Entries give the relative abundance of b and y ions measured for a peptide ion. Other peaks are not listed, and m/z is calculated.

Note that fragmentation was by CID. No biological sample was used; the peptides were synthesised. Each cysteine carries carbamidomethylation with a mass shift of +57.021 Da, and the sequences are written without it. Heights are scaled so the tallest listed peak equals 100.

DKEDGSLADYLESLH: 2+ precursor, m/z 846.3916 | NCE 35
[244.129:1] b2
[269.161:5] y2
[356.193:25] y3
[373.172:16] b3
[438.709:2] y7^2+
[466.204:2] b9^2+
[485.235:16] y4
[488.199:43] b4
[545.220:7] b5
[574.285:2] y10^2+
[598.320:28] y5
[604.278:2] b11^2+
[632.252:14] b6
[660.309:2] y12^2+
[668.799:1] b12^2+
[712.315:2] b13^2+
[724.831:3] y13^2+
[745.336:38] b7
[761.383:100] y6
[768.857:2] b14^2+
[788.878:91] y14^2+
[816.373:37] b8
[876.410:71] y7
[931.400:72] b9
[947.447:98] y8
[1060.531:48] y9
[1094.464:24] b10
[1147.563:23] y10
[1204.584:94] y11
[1207.548:26] b11
[1319.611:55] y12
[1336.590:34] b12
[1423.622:12] b13
[1448.654:36] y13
[1536.706:84] b14

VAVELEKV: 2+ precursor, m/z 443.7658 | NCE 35
[171.113:35] b2
[244.658:70] y4^2+
[246.181:14] y2
[270.181:12] b3
[358.713:33] y6^2+
[375.224:19] y3
[385.226:56] b7^2+
[394.232:5] y7^2+
[399.224:14] b4
[488.308:23] y4
[512.308:9] b5
[617.350:42] y5
[641.350:26] b6
[716.419:100] y6
[769.445:33] b7
[787.456:19] y7

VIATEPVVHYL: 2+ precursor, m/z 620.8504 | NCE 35
[213.160:14] b2
[284.197:11] b3
[295.165:6] y2
[315.684:1] y5^2+
[385.245:8] b4
[428.732:8] y7^2+
[432.224:21] y3
[473.771:4] b9^2+
[479.256:4] y8^2+
[514.287:57] b5
[531.293:10] y4
[555.303:54] b10^2+
[571.316:18] y10^2+
[611.340:57] b6
[630.361:3] y5
[710.408:6] b7
[727.414:100] y6
[809.477:12] b8
[856.456:15] y7
[946.536:7] b9
[957.504:28] y8
[1028.541:69] y9
[1109.599:3] b10

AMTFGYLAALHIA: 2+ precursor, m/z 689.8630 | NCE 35
[203.085:5] b2
[304.133:5] b3
[340.198:27] y3
[451.201:4] b4
[453.282:14] y4
[508.222:3] b5
[524.319:59] y5
[538.300:5] y10^2+
[588.824:100] y11^2+
[595.356:38] y6
[645.339:38] b12^2+
[654.344:24] y12^2+
[671.286:36] b6
[708.440:14] y7
[784.370:18] b7
[855.407:30] b8
[871.504:10] y8
[926.444:12] b9
[928.525:21] y9
[1039.528:30] b10
[1075.594:12] y10
[1176.587:52] b11

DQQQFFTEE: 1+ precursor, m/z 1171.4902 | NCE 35
[500.210:4] b4
[525.219:1] y4
[647.278:20] b5
[672.288:8] y5
[794.347:39] b6
[800.346:9] y6
[895.394:32] b7
[928.405:10] y7
[1024.437:100] b8
[1056.463:2] y8

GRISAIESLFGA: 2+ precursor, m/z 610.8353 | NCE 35
[294.145:27] y3
[407.229:6] y4
[414.246:3] b4
[464.267:22] b9^2+
[485.283:6] b5
[494.261:13] y5
[537.801:100] b10^2+
[566.311:52] b11^2+
[582.325:3] y11^2+
[598.367:25] b6
[623.304:12] y6
[727.410:19] b7
[736.388:5] y7
[807.425:1] y8
[814.442:9] b8
[927.526:68] b9
[1074.594:10] b10

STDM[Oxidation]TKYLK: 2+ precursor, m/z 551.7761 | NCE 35
[189.087:10] b2
[260.197:19] y2
[304.114:10] b3
[400.223:24] y6^2+
[422.181:5] b7^2+
[423.260:43] y3
[451.149:10] b4
[457.736:100] y7^2+
[478.723:5] b8^2+
[508.260:43] y8^2+
[652.403:24] y5
[680.292:5] b6
[799.438:19] y6
[843.355:24] b7
[914.465:38] y7
[956.439:71] b8

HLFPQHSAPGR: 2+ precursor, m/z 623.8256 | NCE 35
[251.150:29] b2
[329.193:7] y3
[380.698:57] b6^2+
[398.219:20] b3
[400.230:4] y4
[425.220:8] y8^2+
[487.262:7] y5
[498.754:24] y9^2+
[536.770:1] b10^2+
[555.296:13] y10^2+
[752.380:2] y7
[760.389:6] b6
[847.421:2] b7
[849.433:100] y8
[918.458:8] b8
[996.501:71] y9
[1072.532:1] b10
[1109.585:4] y10

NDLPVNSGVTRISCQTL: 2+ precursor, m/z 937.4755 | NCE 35
[343.161:8] b3
[361.208:2] y3
[440.214:2] b4
[521.239:8] y4
[539.282:4] b5
[567.800:1] y10^2+
[577.302:1] b11^2+
[608.271:11] y5
[611.316:1] y11^2+
[633.844:1] b12^2+
[653.325:2] b6
[668.338:1] y12^2+
[677.360:2] b13^2+
[717.872:2] y13^2+
[721.355:8] y6
[740.357:5] b7
[757.375:19] b14^2+
[766.398:100] y14^2+
[797.379:5] b8
[821.404:21] b15^2+
[822.941:45] y15^2+
[871.928:67] b16^2+
[877.456:13] y7
[880.454:10] y16^2+
[896.447:10] b9
[978.504:19] y8
[997.495:4] b10
[1077.572:4] y9
[1134.594:12] y10
[1153.596:17] b11
[1221.626:12] y11
[1266.680:31] b12
[1335.669:18] y12
[1353.712:19] b13
[1434.737:2] y13
[1513.743:10] b14
[1531.790:30] y14

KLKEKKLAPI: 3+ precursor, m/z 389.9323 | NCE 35
[132.102:5] y1
[229.155:32] y2
[242.186:2] b2
[300.192:2] y3
[314.213:2] b5^2+
[335.237:14] y6^2+
[378.261:100] b6^2+
[434.803:2] b7^2+
[463.805:9] y8^2+
[470.321:43] b8^2+
[518.847:25] b9^2+
[520.347:68] y9^2+
[541.371:4] y5

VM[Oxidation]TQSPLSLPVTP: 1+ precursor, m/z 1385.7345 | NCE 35
[526.324:2] y5
[563.249:2] b5
[660.302:1] b6
[726.440:1] y7
[773.386:7] b7
[823.492:11] y8
[860.418:6] b8
[910.524:2] y9
[973.502:100] b9
[1038.583:3] y10
[1070.555:4] b10
[1169.623:22] b11
[1270.671:79] b12
[1286.666:4] y12

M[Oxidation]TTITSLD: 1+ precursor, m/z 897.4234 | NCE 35
[350.138:2] b3
[435.209:6] y4
[463.222:12] b4
[548.293:8] y5
[564.270:22] b5
[649.340:12] y6
[651.302:22] b6
[750.388:4] y7
[764.386:100] b7

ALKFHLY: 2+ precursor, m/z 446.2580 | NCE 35
[182.081:30] y1
[185.128:18] b2
[290.150:1] y4^2+
[295.165:35] y2
[299.179:14] b5^2+
[313.223:3] b3
[354.197:46] y5^2+
[355.721:100] b6^2+
[410.739:32] y6^2+
[432.224:55] y3
[460.292:5] b4
[579.293:38] y4
[597.351:79] b5
[707.388:65] y5
[710.435:41] b6
[820.472:2] y6